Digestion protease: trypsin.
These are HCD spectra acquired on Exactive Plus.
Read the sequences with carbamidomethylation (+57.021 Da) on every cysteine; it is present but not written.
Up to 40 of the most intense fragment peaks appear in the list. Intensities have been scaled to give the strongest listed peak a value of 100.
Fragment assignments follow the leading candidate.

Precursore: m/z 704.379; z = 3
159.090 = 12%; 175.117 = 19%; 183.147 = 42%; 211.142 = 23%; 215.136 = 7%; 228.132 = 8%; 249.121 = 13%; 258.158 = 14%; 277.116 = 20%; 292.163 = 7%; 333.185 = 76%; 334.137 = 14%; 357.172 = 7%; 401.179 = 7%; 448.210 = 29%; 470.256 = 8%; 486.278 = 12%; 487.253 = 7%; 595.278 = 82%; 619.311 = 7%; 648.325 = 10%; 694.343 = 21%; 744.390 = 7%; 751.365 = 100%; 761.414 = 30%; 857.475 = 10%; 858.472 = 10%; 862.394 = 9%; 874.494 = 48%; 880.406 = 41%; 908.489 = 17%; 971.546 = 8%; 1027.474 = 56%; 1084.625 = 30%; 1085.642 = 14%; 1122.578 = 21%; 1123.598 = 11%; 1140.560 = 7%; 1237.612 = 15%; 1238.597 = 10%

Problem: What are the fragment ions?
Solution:
175.117,y1
333.185,y3
448.210,y4
595.278,y5
694.343,y6
751.365,y7
880.406,y8
1027.474,y9
1140.560,y10
1237.612,y11
619.311,y11^2
292.163,b2
648.325,b5
761.414,b6
874.494,b7
971.546,b8
486.278,b8^2
1084.625,b9
862.394,y8-18
744.390,b6-17
857.475,b7-17
183.147,internal LP-28
211.142,internal LP
228.132,internal VQ
249.121,internal FE-28
277.116,internal FE
334.137,internal FEG
357.172,internal VQE
470.256,internal VQEI
487.253,internal PIFE
858.472,b7-17 iso1

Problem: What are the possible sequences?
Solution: YKVQEILPIFEGVFDTGR
Estimated probability: 99%